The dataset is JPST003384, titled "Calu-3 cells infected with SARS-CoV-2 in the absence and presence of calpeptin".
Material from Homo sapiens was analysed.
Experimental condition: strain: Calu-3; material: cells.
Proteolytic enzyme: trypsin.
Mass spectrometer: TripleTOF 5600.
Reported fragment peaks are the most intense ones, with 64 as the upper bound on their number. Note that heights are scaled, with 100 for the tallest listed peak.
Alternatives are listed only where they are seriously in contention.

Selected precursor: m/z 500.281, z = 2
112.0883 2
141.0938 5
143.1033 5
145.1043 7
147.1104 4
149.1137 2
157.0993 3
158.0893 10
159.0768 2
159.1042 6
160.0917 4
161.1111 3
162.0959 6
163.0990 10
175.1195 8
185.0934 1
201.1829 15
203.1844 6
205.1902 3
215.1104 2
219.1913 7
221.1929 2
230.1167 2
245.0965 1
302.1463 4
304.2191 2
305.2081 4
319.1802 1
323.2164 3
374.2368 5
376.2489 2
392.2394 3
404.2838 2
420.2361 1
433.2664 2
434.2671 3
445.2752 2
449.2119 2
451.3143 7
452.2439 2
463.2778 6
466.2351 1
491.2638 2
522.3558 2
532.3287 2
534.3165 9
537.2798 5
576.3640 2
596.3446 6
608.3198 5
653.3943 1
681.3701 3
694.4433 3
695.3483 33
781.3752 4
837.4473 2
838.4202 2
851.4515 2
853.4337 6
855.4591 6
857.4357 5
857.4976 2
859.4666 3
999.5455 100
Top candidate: (itraq8)-SAAFSGR (prob. 90%)
Intensity explained: 42%
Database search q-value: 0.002
Organism: Homo sapiens
Order not shown by the fragments: F4-G6
Peak labels: y1 (175.12) | y4 (466.24) | y5 (537.28) | y6 (608.32) | b1 (392.24) | b2 (463.28) | b3 (534.32) | y1-NH3 (158.09) | y2-NH3 (215.11) | y3-NH3 (302.15) | y4-NH3 (449.21) | b2-H2O (445.28) | parent (999.55)